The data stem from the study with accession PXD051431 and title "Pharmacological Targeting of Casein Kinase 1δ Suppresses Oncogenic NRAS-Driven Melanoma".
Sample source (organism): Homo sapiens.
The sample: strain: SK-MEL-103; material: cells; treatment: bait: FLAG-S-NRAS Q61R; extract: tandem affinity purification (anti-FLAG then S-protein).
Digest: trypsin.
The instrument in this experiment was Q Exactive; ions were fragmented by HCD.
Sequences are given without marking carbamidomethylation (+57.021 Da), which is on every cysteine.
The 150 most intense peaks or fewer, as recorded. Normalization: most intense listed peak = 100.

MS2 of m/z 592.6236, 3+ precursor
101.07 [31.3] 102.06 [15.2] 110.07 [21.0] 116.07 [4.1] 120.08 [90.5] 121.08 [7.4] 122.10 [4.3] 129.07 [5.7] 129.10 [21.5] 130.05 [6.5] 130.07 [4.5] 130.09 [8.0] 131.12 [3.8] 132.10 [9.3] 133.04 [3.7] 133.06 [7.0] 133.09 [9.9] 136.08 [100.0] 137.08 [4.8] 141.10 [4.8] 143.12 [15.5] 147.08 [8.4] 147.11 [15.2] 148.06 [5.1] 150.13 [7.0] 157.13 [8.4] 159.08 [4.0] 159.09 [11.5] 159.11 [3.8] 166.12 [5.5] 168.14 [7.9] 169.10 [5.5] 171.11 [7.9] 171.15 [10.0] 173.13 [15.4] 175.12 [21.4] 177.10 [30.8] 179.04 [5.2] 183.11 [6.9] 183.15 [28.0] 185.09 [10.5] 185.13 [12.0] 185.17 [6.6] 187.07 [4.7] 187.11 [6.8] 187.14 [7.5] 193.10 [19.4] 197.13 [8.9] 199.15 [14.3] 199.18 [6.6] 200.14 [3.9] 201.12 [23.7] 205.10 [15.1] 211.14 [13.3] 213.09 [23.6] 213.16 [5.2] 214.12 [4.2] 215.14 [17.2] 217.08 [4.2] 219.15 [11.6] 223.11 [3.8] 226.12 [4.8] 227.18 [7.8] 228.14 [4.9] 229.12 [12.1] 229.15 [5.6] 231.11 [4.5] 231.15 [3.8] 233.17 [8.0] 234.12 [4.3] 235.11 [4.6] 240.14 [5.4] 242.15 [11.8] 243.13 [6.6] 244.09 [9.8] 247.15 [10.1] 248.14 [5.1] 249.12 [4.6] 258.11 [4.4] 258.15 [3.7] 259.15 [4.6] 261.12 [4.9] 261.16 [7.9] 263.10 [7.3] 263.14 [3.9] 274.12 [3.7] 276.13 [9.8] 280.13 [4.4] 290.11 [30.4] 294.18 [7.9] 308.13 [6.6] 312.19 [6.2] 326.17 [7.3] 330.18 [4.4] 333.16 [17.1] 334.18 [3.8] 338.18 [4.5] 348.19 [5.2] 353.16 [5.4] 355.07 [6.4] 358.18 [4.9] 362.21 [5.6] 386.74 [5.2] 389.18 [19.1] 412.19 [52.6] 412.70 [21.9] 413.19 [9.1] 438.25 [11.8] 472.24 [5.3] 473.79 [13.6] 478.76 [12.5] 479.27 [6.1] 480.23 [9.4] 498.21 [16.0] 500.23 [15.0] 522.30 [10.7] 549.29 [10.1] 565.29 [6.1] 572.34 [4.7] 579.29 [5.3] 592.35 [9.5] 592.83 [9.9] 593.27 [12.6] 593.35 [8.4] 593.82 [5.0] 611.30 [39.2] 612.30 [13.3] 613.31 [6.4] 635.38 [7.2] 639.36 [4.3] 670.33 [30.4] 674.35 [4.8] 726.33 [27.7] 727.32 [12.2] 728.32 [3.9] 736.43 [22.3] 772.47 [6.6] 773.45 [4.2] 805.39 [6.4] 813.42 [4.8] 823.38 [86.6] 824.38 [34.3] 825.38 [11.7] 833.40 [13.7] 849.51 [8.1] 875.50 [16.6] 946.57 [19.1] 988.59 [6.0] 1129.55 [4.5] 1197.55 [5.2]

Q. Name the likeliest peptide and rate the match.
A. GFQFVSSSLPDICYR
Posterior probability: 99%
Other contenders: -

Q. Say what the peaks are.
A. Imm-Q at 101.07; Imm-F at 120.08; Imm-F M+1 at 121.08; Imm-C(cam) at 133.04; Imm-Y at 136.08; Imm-Y M+1 at 137.08; y1 at 175.12; a2 at 177.10; b2 at 205.10; int. LPD at 326.17; b3 at 333.16; int. FVS at 334.18; y2 at 338.18; y6^2 at 412.19; y6^2 M+1 at 412.70; y6^2 M+2 at 413.19; b4 at 480.23; y3 at 498.21; b5 at 579.29; y4 at 611.30; y4 M+1 at 612.30; y4 M+2 at 613.31; y5 at 726.33; y5 M+1 at 727.32; y5 M+2 at 728.32; y6 at 823.38; y6 M+1 at 824.38; y6 M+2 at 825.38; y10 at 1197.55

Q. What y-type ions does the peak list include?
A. y1, y2, y3, y4, y5, y6 and y10.

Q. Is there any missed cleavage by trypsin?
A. The peptide contains none.